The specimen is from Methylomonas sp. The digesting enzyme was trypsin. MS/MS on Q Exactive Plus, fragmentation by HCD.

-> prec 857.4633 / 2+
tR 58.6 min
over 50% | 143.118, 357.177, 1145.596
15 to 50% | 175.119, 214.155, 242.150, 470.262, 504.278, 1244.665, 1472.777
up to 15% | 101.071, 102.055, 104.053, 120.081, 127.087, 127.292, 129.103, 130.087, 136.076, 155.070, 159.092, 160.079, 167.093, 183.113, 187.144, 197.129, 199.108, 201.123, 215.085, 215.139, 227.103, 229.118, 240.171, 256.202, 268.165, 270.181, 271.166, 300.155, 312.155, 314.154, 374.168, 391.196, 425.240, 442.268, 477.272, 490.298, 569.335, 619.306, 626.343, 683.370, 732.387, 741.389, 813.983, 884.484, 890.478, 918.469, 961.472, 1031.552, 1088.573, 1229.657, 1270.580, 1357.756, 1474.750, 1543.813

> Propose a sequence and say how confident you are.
{"[Carbamidomethyl]-IADIVGGLWLDITDR": "probable, 85%"}

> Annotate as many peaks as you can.
* 175.119 = y1
* 391.196 = y3
* 504.278 = y4
* 619.306 = y5
* 732.387 = y6
* 918.469 = y7
* 1031.552 = y8
* 1088.573 = y9
* 1145.596 = y10
* 1244.665 = y11
* 1357.756 = y12
* 1472.777 = y13
* 1543.813 = y14
* 242.150 = b2
* 357.177 = b3
* 470.262 = b4
* 569.335 = b5
* 683.370 = b7
* 374.168 = y3-NH3
* 143.118 = a1
* 214.155 = a2
* 442.268 = a4
* 187.144 = IT-CO internal
* 197.129 = IT-H2O internal
* 201.123 = DI-CO internal
* 215.139 = IT internal
* 229.118 = DI internal
* 270.181 = IVG internal
* 300.155 = ADI internal
* 159.092 = immonium W

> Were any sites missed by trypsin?
Zero.